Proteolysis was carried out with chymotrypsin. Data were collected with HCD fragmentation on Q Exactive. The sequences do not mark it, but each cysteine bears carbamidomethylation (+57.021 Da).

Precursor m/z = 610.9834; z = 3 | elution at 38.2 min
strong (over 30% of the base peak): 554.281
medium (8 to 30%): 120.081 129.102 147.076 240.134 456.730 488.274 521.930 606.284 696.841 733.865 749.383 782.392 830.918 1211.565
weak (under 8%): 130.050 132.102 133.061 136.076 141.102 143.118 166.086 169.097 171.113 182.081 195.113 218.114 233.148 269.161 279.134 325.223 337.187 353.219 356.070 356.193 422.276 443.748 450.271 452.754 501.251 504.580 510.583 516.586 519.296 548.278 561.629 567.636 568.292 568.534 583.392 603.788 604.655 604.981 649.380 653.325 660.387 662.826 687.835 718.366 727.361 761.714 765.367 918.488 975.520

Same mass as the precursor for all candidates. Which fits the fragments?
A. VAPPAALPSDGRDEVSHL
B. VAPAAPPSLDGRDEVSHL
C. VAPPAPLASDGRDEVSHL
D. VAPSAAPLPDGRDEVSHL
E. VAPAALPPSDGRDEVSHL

A, which is VAPPAALPSDGRDEVSHL.

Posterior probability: 99%
Ions assigned: y1 = 132.102, a2 = 143.118, b2 = 171.113, int(PAA) = 240.134, y2 = 269.161, int(APPA) = 337.187, int(PAAL) = 353.219, y3 = 356.193, int(PPAAL) = 450.271, y8²⁺ = 456.730, y15³⁺ = 521.930, y16³⁺ = 554.281, precursor-H2O³⁺ = 604.981, y11²⁺ = 606.284, y12²⁺ = 662.826, y14²⁺ = 733.865, y15²⁺ = 782.392, y16²⁺ = 830.918, y11 = 1211.565